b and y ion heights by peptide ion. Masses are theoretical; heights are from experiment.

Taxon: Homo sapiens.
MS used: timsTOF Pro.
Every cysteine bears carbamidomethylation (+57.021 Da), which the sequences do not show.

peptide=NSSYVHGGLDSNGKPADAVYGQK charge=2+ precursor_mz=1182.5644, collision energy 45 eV
332.19[268] "y3"
495.26[659] "y4"
551.25[549] "b5"
594.32[183] "y5"
665.36[390] "y6"
688.30[1000] "b6"
745.33[354] "b7"
780.39[146] "y7"
915.43[634] "b9"
948.48[780] "y9"
1030.46[573] "b10"
1133.59[573] "y11"
1334.67[134] "y13"
1416.65[134] "b14"
1676.82[512] "y17"

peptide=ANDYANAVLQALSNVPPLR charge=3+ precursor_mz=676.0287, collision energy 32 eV
301.11[249] "b3"
385.26[157] "y3"
464.18[217] "b4"
482.31[1000] "y4"
535.21[55] "b5"
581.38[203] "y5"
649.26[147] "b6"
695.42[124] "y6"
720.29[207] "b7"
781.95[51] "y15 2+"
782.45[309] "y7"
819.36[461] "b8"
895.54[166] "y8"
932.45[51] "b9"
966.57[194] "y9"
1094.63[101] "y10"
1131.54[249] "b11"
1207.72[97] "y11"

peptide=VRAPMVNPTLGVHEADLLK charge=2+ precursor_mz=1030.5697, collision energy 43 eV
373.28[1000] "y3"
488.31[549] "y4"
768.42[517] "b7"
825.45[472] "y7"
966.52[275] "b9"
1079.60[286] "b10"
1136.62[132] "b11"
1235.69[242] "b12"

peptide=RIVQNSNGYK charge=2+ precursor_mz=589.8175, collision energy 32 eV
270.19[490] "b2"
310.18[567] "y2"
367.20[327] "y3"
369.26[596] "b3"
481.24[490] "y4"
497.32[1000] "b4"
568.27[96] "y5"
611.36[894] "b5"
682.32[240] "y6"
698.39[808] "b6"
810.37[385] "y7"
812.44[471] "b7"
869.46[404] "b8"
909.44[356] "y8"
1032.52[202] "b9"

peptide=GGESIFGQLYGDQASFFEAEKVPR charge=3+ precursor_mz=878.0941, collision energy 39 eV
272.17[492] "y2"
331.12[642] "b4"
444.21[164] "b5"
499.34[149] "y4"
591.28[149] "b6"
699.41[1000] "y6"
762.38[343] "y13 2+"
828.46[164] "y7"
872.42[433] "y15 2+"
928.96[149] "y16 2+"
1021.50[149] "y18 2+"
1052.50[463] "b10"
1095.04[149] "y19 2+"
1122.59[687] "y9"
1408.72[179] "y12"

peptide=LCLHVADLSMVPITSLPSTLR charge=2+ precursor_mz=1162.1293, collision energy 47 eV
524.26[1000] "b4"
573.34[788] "y5"
623.33[606] "b5"
1009.51[636] "b9"
1084.64[394] "y10"
1140.55[879] "b10"
1239.62[333] "b11"

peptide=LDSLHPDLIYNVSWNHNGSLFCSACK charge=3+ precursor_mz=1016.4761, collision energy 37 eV
307.14[129] "y2"
566.29[859] "b5"
690.86[847] "b12 2+"
772.31[329] "y6"
952.97[1000] "b16 2+"
1029.45[812] "y9"
1143.49[741] "y10"
1167.60[235] "b10"
1241.57[388] "y21 2+"

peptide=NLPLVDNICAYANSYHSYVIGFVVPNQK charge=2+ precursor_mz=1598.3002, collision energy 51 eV
486.27[256] "y4"
585.34[1000] "y5"
888.49[256] "y8"
1100.65[302] "y10"
1110.56[535] "b10"

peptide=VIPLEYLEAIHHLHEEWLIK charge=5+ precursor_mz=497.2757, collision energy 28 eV
260.20[493] "y2"
310.21[183] "b3"
423.30[169] "b4"
552.34[141] "b5"
559.36[845] "y4"
602.83[676] "y9 2+"
671.36[1000] "y10 2+"
688.40[451] "y5"
727.90[169] "y11 2+"
763.42[662] "y12 2+"
827.94[169] "y13 2+"
1055.54[535] "b17 2+"
1067.59[423] "y8"

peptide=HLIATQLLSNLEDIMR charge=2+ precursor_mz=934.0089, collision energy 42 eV
251.15[1000] "b2"
306.16[707] "y2"
364.23[837] "b3"
419.24[783] "y3"
435.27[533] "b4"
534.27[402] "y4"
536.32[478] "b5"
663.31[489] "y5"
664.38[652] "b6"
776.40[511] "y6"
777.46[543] "b7"
890.44[304] "y7"
890.55[120] "b8"
977.47[565] "y8"
977.58[228] "b9"
1090.56[272] "y9"
1091.62[109] "b10"
1203.64[109] "y10"
1331.70[109] "y11"
1333.75[337] "b12"
1503.78[565] "y13"

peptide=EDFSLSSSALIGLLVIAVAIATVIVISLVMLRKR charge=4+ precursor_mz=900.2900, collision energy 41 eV
245.08[330] "b2"
392.15[162] "b3"
479.18[307] "b4"
501.82[240] "y8 2+"
592.26[369] "b5"
664.43[262] "y11 2+"
679.29[357] "b6"
713.97[262] "y12 2+"
800.01[151] "y14 2+"
853.36[56] "b8"
856.55[1000] "y15 2+"
892.07[492] "y16 2+"
941.61[184] "y17 2+"
977.12[251] "y18 2+"
1002.62[129] "y8"
1033.67[430] "y19 2+"
1037.48[201] "b10"
1083.20[67] "y20 2+"
1150.56[129] "b11"
1207.58[224] "b12"
1224.79[145] "y23 2+"

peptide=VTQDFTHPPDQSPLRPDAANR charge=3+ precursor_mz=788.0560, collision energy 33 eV
431.24[641] "y4"
444.21[820] "b4"
591.28[359] "b5"
612.83[731] "y11 2+"
643.32[641] "y6"
670.34[769] "y12 2+"
718.87[218] "y13 2+"
767.39[1000] "y14 2+"
782.38[808] "b14 2+"
829.38[820] "b7"
835.92[885] "y15 2+"
860.43[385] "b15 2+"
926.44[308] "b8"
966.47[756] "b17 2+"
1017.49[461] "y18 2+"
1081.52[603] "y19 2+"
1094.52[256] "b20 2+"
1138.52[128] "b10"

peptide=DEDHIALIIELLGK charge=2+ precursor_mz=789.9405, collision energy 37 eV
317.22[513] "y3"
430.30[724] "y4"
497.16[658] "b4"
559.34[553] "y5"
610.25[1000] "b5"
681.28[303] "b6"
785.51[158] "y7"
794.37[342] "b7"
907.45[132] "b8"
969.63[434] "y9"
1082.72[145] "y10"
1149.58[171] "b10"
1262.66[290] "b11"

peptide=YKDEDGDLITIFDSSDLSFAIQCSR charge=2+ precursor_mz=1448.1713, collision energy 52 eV
422.18[867] "y3"
651.26[590] "b5"
823.31[1000] "b7"
936.39[219] "b8"
968.46[257] "y8"
1150.53[190] "b10"